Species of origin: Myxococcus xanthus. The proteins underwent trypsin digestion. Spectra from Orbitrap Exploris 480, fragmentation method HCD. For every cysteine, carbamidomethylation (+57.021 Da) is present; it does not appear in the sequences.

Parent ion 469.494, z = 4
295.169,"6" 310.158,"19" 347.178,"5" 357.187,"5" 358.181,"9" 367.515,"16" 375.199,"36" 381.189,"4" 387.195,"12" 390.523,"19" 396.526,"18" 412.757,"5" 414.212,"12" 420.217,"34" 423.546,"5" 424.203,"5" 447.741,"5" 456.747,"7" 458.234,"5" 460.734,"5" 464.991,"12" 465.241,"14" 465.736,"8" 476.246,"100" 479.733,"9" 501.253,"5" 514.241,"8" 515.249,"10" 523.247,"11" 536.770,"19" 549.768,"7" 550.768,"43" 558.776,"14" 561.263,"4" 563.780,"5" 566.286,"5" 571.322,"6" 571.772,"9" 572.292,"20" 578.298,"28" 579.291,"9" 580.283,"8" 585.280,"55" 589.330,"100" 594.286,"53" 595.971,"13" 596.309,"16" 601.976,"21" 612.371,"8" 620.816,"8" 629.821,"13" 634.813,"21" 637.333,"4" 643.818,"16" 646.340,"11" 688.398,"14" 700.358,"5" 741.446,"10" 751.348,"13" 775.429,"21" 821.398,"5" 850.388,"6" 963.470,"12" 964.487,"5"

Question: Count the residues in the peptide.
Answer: It contains 15 residues.

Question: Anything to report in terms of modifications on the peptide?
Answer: Yes. Present: biotinylation on K4.

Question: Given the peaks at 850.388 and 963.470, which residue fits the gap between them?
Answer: The interval measures 113.082 and matches leucine or isoleucine (L/I), residue mass 113.084.

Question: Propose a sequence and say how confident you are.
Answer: AASK[Biotin]HEIHSVLTEAR
Chance of being right: 0.90

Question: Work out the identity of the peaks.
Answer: {"295.169": "y_5++", "357.187": "y_3-H2O", "367.515": "b_8+++", "375.199": "y_3", "396.526": "b_9+++", "447.741": "y_8-H2O++", "456.747": "y_8++", "458.234": "y_4-H2O", "464.991": "p-H2O++++", "465.241": "p-NH3++++", "476.246": "y_4", "550.768": "b_8++", "571.322": "y_5-H2O", "578.298": "y_13+++", "585.280": "b_9-H2O++", "589.330": "y_5", "594.286": "b_9++", "601.976": "y_14+++", "634.813": "b_10-H2O++", "637.333": "y_11-H2O++", "643.818": "b_10++", "646.340": "y_11++", "688.398": "y_6", "700.358": "b_11++", "775.429": "y_7", "850.388": "b_6", "963.470": "b_7"}

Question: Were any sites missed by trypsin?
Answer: Zero missed sites.

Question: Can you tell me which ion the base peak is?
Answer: Identity of m/z 589.330: y_5 - the last 5 residues (LTEAR), charge 1+.

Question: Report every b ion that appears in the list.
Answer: b6, b7, b8, b9, b10 and b11.